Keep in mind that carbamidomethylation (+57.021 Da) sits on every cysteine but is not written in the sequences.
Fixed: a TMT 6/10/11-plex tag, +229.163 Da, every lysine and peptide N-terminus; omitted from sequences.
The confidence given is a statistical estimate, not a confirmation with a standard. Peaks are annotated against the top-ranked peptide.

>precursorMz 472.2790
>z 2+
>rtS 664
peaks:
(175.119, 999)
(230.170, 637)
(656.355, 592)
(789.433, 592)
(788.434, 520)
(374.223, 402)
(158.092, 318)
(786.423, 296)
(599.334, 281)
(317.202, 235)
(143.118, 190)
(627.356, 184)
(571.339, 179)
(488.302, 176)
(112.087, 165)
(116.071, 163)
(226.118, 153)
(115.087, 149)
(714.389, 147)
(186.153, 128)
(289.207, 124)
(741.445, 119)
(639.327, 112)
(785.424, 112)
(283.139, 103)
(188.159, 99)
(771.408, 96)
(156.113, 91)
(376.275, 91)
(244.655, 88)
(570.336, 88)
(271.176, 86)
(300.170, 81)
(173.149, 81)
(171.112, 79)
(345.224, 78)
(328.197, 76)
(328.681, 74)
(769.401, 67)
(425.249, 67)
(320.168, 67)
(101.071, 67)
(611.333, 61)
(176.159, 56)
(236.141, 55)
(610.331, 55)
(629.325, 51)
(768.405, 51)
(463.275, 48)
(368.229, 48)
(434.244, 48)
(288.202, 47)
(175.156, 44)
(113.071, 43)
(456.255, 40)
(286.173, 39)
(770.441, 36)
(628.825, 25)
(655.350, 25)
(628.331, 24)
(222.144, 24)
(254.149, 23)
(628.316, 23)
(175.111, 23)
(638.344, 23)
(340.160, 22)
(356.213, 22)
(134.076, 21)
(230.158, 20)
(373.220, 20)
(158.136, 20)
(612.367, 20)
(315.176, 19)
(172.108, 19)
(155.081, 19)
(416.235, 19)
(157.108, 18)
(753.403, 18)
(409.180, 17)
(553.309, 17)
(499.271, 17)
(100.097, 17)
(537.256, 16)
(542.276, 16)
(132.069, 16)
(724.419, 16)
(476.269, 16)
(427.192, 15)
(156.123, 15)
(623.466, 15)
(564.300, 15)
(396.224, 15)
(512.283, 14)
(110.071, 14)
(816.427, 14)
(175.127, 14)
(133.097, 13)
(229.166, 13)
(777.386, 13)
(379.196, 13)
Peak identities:
y1: 175.119
y2: 288.202
y3: 345.224
y5: 570.336
y6: 627.356
b1: 317.202
b2: 374.223
b4: 599.334
b5: 656.355
y1-H2O: 157.108
y1-NH3: 158.092
y2-NH3: 271.176
y3-NH3: 328.197
y4-NH3: 456.255
y5-NH3: 553.309
y6-NH3: 610.331
b2-H2O: 356.213
b5-H2O: 638.344
b5-NH3: 639.327
a1: 289.207
a4: 571.339
prec-H2O++: 463.275
internal GPQ: 283.139
internal GPQG: 340.160
internal PQGI: 396.224
immonium Q: 101.071
immonium R-NH3: 112.087
cleaved tag: 230.170
Peptide call: SGPQGIR
Assignment confidence: 0.95
Modifications: only the fixed ones
Precursor mass error: -1.6 ppm
Intensity explained: 51%
Backbone bonds with an ion: 5 of 6
Taxon: Homo sapiens
Observed mass: 942.543 Da
Peptide ends: one end was not made by the enzyme
Residues whose order the peaks leave open: P3-Q4

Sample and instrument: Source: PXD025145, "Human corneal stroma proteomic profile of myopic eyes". Sample species: Homo sapiens. Sample conditions: run type: fraction series; material: corneal stroma tissue (surgical lenticule); clinical group: myopia; tmt channels: low myopia (3 pools) and high myopia (3 pools); fraction: fraction 5. Digest: trypsin. Acquisition details: instrument Q Exactive, fragmentation HCD.